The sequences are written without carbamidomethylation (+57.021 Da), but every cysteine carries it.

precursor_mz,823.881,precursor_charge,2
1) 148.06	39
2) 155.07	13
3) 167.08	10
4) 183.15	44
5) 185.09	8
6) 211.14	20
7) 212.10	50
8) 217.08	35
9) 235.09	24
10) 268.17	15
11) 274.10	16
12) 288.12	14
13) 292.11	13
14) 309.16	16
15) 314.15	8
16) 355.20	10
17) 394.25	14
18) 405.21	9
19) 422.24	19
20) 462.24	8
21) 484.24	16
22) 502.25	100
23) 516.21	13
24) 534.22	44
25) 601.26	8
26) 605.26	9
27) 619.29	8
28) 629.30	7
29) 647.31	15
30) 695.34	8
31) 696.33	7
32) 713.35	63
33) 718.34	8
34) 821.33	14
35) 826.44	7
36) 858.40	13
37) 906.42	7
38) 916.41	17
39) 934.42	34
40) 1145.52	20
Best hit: TDAPSFSDIPNPIGSE - 99%
Modifications: none; Chemical formula: C71H107N17O28; Calculated monoisotopic mass: 1645.7471 Da; Share of listed intensity explained: 85%; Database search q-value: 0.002; Source protein: Alpha-S1-casein (CSN1S1, P02662); Measured neutral mass: 1645.747 Da; Stretches of unproven order: T1-D2, P4-D8, P10-N11, P12-I13
Ions assigned:
- 148.06: y1 +E
- 235.09: y2 +S
- 292.11: y3 +G
- 502.25: y5 +PI
- 713.35: y7 +PN
- 826.44: y8 +I
- 217.08: b2 +TD
- 288.12: b3 +A
- 821.33: b8
- 934.42: b9 +I
- 1145.52: b11 +PN
- 274.10: y3-H2O
- 484.24: y5-H2O
- 695.34: y7-H2O
- 601.26: b6-H2O
- 916.41: b9-H2O
- 906.42: a9
- 167.08: internal PS-H2O
- 183.15: internal IP-CO
- 185.09: internal PS
- 211.14: internal IP
- 212.10: internal PN
- 268.17: internal PIG
- 309.16: internal PNP
- 355.20: internal PIGS
- 422.24: internal IPNP
- 534.22: internal PSFSD
- 647.31: internal PSFSDI

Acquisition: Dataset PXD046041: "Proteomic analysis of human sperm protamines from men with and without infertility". This one is from Homo sapiens. Proteolysis: chymotrypsin. The experiment used Orbitrap Fusion Lumos as its mass spectrometer.